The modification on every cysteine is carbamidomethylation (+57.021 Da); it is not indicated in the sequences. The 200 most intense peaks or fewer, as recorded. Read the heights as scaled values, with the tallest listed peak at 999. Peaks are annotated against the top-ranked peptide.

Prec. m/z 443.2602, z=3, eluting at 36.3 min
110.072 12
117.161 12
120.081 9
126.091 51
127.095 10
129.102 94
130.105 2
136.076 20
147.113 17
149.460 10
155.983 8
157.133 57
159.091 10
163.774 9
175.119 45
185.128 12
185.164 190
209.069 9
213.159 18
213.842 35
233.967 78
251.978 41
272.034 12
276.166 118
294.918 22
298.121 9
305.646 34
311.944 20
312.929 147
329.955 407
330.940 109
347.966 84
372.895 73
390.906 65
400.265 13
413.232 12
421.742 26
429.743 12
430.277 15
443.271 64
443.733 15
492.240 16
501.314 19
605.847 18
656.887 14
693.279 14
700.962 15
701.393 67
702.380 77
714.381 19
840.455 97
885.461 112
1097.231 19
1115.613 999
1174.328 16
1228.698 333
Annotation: 175.119 -> y1 +R; 276.166 -> y2 +T; 492.240 -> y4 +SE; 702.380 -> y6 +PI; 429.743 -> y7++ +R; 1115.613 -> y9 +SK[Acetyl]; 1228.698 -> y10 +I; 213.159 -> b2 +VI; 605.847 -> y10-H2O++; 185.164 -> a2; 126.091 -> immonium K(ac)-NH3; 127.095 -> immonium K(ac)-NH3 isotope
Rank 1: VISK[Acetyl]RPISETR (prob. 99%)
Mods: acetylation on K4
Elemental formula: C57H102N18O18
Monoisotopic mass: 1326.7619 Da
Precursor mass error: -2.4 ppm
Matched intensity: 49%
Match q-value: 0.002
Neutral mass: 1326.759 Da
Residues whose order the peaks leave open: S3-K4, P6-I7, S8-E9

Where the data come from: Sampled organism(s): Mus musculus. Conditions of this sample: genotype: PABPN1 knockdown (shRNA); extract: acetyl-lysine peptide enrichment. The protein sample was treated with trypsin for digestion. The mass spectrometer was Q Exactive.